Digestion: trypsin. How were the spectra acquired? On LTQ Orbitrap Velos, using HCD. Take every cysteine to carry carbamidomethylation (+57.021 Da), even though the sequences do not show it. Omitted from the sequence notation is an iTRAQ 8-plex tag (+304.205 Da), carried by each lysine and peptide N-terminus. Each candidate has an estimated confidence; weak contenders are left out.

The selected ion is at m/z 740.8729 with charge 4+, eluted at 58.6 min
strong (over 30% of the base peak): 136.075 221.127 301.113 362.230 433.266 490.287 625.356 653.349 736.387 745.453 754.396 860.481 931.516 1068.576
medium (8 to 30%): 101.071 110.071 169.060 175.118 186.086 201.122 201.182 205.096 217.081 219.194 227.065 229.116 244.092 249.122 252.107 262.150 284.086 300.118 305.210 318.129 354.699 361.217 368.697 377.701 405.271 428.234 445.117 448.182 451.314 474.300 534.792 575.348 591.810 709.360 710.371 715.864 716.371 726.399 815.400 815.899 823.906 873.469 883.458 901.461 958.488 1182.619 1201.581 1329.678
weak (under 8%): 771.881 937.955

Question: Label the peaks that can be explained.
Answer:
y(1) +R	175.118
y(2) +S	262.150
y(3) +V	361.217
y(4) +L	474.300
y(5) +T	575.348
y(7) +GL	745.453
y(8) +N[+0.9840]	860.481
y(9) +A	931.516
y(10) +H	1068.576
y(10)++	534.792
y(11) +N	1182.619
y(11)++	591.810
y(12) +F	1329.678
y(13)++ +T	715.864
y(15)++ +SE	823.906
y(17)++ +DI	937.955
b(1) +G	362.230
b(2) +A	433.266
b(3) +G	490.287
b(4) +Y	653.349
b(5) +T	754.396
b(6) +F	901.461
b(7) +G	958.488
b(9) +QD	1201.581
y(14)-NH3++	771.881
y(15)-NH3++	815.400
b(6)-H2O	883.458
a(2)	405.271
a(4)	625.356
a(5)	726.399
a(6)	873.469
internal GQ	186.086
internal IS	201.122
internal FG	205.096
internal SE	217.081
internal TF-CO	221.127
internal DI	229.116
internal QD	244.092
internal TF	249.122
internal NH	252.107
internal SET-H2O	300.118
internal GQD	301.113
internal SET	318.129
internal FGQD	448.182
imm Q	101.071
imm H	110.071
imm Y	136.075
intact tag	305.210
y(13)++ M+1	716.371
y(15)-NH3++ M+1	815.899

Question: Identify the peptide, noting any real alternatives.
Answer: GAGYTFGQDISETFNHAN[+0.9840]GLTLVSR
Conf.: confident, 99%

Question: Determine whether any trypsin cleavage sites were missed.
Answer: It has none.